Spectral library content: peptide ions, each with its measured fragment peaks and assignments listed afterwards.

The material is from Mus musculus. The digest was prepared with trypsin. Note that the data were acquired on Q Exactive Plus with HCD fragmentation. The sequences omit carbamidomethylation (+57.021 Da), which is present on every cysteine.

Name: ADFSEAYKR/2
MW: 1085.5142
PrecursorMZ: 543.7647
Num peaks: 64
83.711 4
84.045 5 imm. E-H2O
84.081 7 imm. K-NH3
86.097 15
87.056 8
101.071 3
102.055 7 imm. E
110.071 6
112.087 3 imm. R-NH3
115.087 3
120.081 100 imm. F
129.102 11
130.086 3
136.076 22 imm. Y
141.066 14
147.113 6
159.076 13 a2
175.119 31 y1
185.128 3
187.071 20 b2
200.102 2
207.112 9 int FS-CO
217.079 3
217.100 3
223.108 3
235.107 20 int FS
263.103 4 int DF
272.171 4
284.197 3
288.115 3
303.212 7 y2
314.182 5
324.676 3 y5-H2O++
332.124 3
333.682 4 y5++
334.140 7 b3
362.708 21
377.197 16 y6++
402.704 7
403.161 3 b4-H2O
416.177 3
421.172 3 b4
441.725 5 y7-H2O++
450.732 40 y7++
466.276 15 y3
495.266 3
502.245 3
508.244 16 y8++
534.747 5
537.313 40 y4
546.291 3
572.339 4
627.356 15
648.345 4 y5-H2O
666.356 41 y5
724.409 23
730.371 4
735.375 4 y6-H2O
736.369 4
753.387 74 y6
788.391 3
838.448 4
900.455 24 y7
1015.485 5 y8
Certainty: confident

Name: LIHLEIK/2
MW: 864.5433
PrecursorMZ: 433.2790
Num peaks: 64
61.011 8
70.066 25
72.081 19
74.061 5
84.045 7 imm. E-H2O
84.081 22 imm. K-NH3
86.097 100 imm. L/I
87.056 3
102.055 4 imm. E
104.053 54
110.071 16 imm. H
120.081 14
129.102 33 y1-H2O
130.065 3
130.086 14 y1-NH3
136.076 6
142.068 11
143.118 7
147.112 23 y1
159.091 3
169.133 3
170.061 3
175.119 5
183.149 3
185.164 5
187.089 39
190.071 7
199.107 3
199.180 21 a2
201.122 3
217.136 5
223.154 4
226.118 6
227.102 2
228.134 3
229.117 6
235.092 24
244.128 6
251.150 10
260.196 12 y2
261.155 16
263.087 7
320.194 18 y5++
343.235 3
360.158 8
362.179 8 int HLE-H2O
364.234 5 b3
371.228 3 y3-H2O
374.239 11
376.184 12
376.735 3 y6++
380.192 9 int HLE
389.240 2 y3
489.266 10
493.276 6 int IHLE
502.322 7 y4
525.265 4
602.349 20
606.359 4 b5
639.382 12 y5
652.338 3
654.309 3
733.389 9
751.360 3
Certainty: probable

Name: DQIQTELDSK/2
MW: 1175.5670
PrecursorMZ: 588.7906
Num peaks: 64
84.045 22 imm. E-H2O
84.081 57 imm. K-NH3
86.097 87 imm. L/I
88.040 12 a1
97.728 15
101.071 17 imm. Q
102.055 19 imm. E
110.071 30
120.081 15
129.066 8
129.102 100 y1-H2O
130.086 23 y1-NH3
133.061 43
136.062 8
136.076 34
147.112 45 y1
156.077 8
157.134 8
169.098 7
171.113 8
175.119 47
185.129 8
197.130 7
199.107 11
201.124 8
215.140 10
216.099 9 a2
226.083 11 b2-H2O
226.118 24
227.066 18 b2-NH3
231.098 9
234.144 22 y2
240.135 11
242.150 12
244.092 78 b2
244.131 8
258.144 16
300.157 7
312.156 9
326.182 50
343.206 15
349.176 10 y3
359.158 10 int QTE
364.188 9
400.231 9
462.258 10 y4
521.242 8
571.344 12
579.808 7
591.300 7 y5
633.301 7
634.322 9
692.345 24 y6
705.357 12
716.356 10
765.393 8
787.379 18
802.402 12 y7-H2O
803.378 21 y7-NH3
818.446 9
820.400 15 y7
900.473 10
933.481 39 y8
964.489 7
Certainty: confident

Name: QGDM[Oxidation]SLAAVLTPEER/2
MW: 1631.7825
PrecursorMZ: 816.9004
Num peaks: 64
120.081 61
129.102 77
130.086 29
131.117 13
136.075 61
147.112 39
157.097 15
159.090 19
169.134 36
175.119 100 y1
183.150 13
185.164 35
201.123 14
212.102 13
213.159 43
217.137 75
228.134 24
242.149 28 int AAV
244.165 14
245.130 14
257.139 15
262.119 23
263.102 21
285.133 22
286.139 33
299.170 28
304.162 14 y2
365.193 56
431.122 37 b4-NH3
474.266 27
500.145 48
518.154 13 b5-NH3
530.256 73 y4
602.325 12
613.227 26
631.309 53 y5
713.421 14
715.409 33
730.427 13
744.388 71 y6
776.388 23
807.887 41 p-H2O++
839.388 12
843.464 69 y7
851.471 22
914.495 98 y8
929.500 28
951.410 47
966.484 25
969.916 42
985.528 87 y9
1018.487 14
1038.478 14
1050.491 27
1057.557 13
1065.644 90
1084.643 12
1103.548 13 b11
1185.607 14
1186.607 47
1326.658 33
1387.607 25
1390.639 12
1391.663 14
Certainty: confident